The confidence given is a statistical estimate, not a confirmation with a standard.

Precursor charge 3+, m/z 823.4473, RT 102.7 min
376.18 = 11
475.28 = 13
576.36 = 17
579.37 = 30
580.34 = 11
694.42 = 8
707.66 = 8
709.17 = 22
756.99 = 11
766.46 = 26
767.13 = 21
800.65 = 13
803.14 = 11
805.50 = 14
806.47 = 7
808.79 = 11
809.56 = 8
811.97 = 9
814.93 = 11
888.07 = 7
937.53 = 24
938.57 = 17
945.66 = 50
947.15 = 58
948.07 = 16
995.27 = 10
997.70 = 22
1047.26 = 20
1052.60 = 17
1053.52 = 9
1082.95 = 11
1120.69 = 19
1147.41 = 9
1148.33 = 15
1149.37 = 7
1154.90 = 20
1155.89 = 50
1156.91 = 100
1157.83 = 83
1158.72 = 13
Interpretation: [TMTpro]-AVTPPVK[TMTpro]DDNEDVFSAR
Conf.: 99%
Formula: C96[13C]14H176N24[15N]4O35; Precursor mass error: -0.1 ppm; Explained intensity: 47%; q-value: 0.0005; Source protein: Centrosome-associated protein 350 (CEP350, Q5VT06); Order not shown by the fragments: P4-V6, K7-D8, N10-E11, F14-R17
What each peak is:
| m/z | ion |
|---|---|
| 579.37 | y5 |
| 694.42 | y6 |
| 937.53 | y8 |
| 1052.60 | y9 |
| 800.65 | y11^2 |
| 947.15 | y14^2 |
| 997.70 | y15^2 |
| 1047.26 | y16^2 |
| 376.18 | b1 |
| 475.28 | b2 |
| 576.36 | b3 |
| 709.17 | b8^2 |
| 766.46 | b9^2 |
| 888.07 | b11^2 |
| 945.66 | b12^2 |
| 995.27 | b13^2 |
| 805.50 | y7-18 |
| 580.34 | y5 iso1 |
| 938.57 | y8 iso1 |
| 1053.52 | y9 iso1 |

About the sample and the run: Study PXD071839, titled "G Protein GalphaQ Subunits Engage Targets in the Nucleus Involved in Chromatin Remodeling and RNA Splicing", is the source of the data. Derived from Homo sapiens. Sample details: strain: HEK293A; material: cells; extract: streptavidin pulldown of biotinylated proteins; multiplexed conditions: Galphaq(Q209L)-TurboID, Galphaq(wild type)-TurboID, TurboID-CaaX control. Protease for the digest: trypsin. The instrument in this experiment was Orbitrap Fusion; ions were fragmented by CID. Fragment tolerance: 0.5 m/z.